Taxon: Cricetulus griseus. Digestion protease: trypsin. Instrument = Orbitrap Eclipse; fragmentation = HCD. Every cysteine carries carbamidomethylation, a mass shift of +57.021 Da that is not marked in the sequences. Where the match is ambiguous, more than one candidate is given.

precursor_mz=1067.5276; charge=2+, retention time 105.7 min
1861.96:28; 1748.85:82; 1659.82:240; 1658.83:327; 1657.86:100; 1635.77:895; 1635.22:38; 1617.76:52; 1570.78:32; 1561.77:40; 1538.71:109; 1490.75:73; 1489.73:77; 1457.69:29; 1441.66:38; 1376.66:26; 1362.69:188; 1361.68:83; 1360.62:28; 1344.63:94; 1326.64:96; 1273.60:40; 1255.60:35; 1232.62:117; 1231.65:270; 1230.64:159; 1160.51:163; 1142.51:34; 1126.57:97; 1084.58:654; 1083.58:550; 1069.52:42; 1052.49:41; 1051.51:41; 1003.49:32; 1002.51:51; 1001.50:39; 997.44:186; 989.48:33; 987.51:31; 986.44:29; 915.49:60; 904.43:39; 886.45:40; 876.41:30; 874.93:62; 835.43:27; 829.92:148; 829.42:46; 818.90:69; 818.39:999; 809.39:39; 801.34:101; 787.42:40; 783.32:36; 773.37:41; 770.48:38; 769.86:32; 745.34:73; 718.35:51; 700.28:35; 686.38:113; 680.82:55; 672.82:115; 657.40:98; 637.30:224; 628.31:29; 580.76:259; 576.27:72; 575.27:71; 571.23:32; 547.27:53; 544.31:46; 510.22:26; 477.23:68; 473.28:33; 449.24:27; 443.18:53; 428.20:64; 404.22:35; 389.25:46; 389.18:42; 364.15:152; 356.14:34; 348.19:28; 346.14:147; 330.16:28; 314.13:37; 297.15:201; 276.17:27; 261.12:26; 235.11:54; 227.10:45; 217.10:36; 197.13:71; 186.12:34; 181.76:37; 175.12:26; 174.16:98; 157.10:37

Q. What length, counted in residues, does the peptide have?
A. A total of 20 residues.

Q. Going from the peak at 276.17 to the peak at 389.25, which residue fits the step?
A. Observed 113.08, residue mass 113.08, matched to leucine or isoleucine (L/I).

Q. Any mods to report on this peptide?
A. No, none.

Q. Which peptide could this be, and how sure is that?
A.
1. FSELPAQMFPAGATPAEITR (confidence 99%)

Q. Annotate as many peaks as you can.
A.
y1	175.12
y2	276.17
y3	389.25
y6	686.38
y7	787.42
y9	915.49
y11	1083.58
y12	1230.64
y13	1361.68
y14	1489.73
y16	1657.86
y16^2+	829.42
b2	235.11
b3	364.15
b4	477.23
b7	773.37
b8	904.43
b9	1051.51
b2-18	217.10
b3-18	346.14
a4	449.24
y11 isotope	1084.58

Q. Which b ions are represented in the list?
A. b2, b3, b4, b7, b8 and b9.